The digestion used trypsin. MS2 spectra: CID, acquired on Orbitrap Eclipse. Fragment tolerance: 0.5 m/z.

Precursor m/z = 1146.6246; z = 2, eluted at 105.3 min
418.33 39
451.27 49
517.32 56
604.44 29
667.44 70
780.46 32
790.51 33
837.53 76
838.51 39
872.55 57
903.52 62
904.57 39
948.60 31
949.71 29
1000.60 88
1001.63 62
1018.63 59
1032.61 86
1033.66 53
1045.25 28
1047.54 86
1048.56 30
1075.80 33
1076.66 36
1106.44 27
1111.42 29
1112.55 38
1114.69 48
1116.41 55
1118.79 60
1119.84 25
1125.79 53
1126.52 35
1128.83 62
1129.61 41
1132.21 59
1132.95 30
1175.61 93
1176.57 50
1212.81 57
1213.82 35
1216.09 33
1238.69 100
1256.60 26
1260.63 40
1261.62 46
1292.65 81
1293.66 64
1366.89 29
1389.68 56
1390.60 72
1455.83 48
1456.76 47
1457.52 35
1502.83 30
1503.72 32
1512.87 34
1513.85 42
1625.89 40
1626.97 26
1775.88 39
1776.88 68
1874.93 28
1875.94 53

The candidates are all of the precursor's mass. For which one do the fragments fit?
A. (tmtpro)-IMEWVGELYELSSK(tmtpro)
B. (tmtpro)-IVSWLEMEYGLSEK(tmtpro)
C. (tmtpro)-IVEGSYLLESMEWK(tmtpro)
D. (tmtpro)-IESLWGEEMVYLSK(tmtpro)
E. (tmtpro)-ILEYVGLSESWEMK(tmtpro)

The answer is (tmtpro)-IVSWLEMEYGLSEK(tmtpro), option B. A count of matched b and y ions gives 4 for A, 21 for B, 7 for C, 4 for D and 3 for E.

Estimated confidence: firm, 99%
Fragment assignments:
mz,ion
1000.60,y6+
1032.61,b6+
1292.65,b8+
837.53,y5+
667.44,y3+
1293.66,b8+ isotope
1001.63,y6+ isotope
903.52,b5+
1389.68,y9+
517.32,b2+
1033.66,b6+ isotope
451.27,y1+
1455.83,b9+
1456.76,b9+ isotope
1129.61,y7+
1260.63,y8+
1625.89,b11+
1775.88,y12+
418.33,b1+
904.57,b5+ isotope
838.51,y5+ isotope
1512.87,b10+
790.51,b4+
780.46,y4+
1503.72,y10+ isotope
1502.83,y10+
604.44,b3+
1874.93,y13+
1626.97,b11+ isotope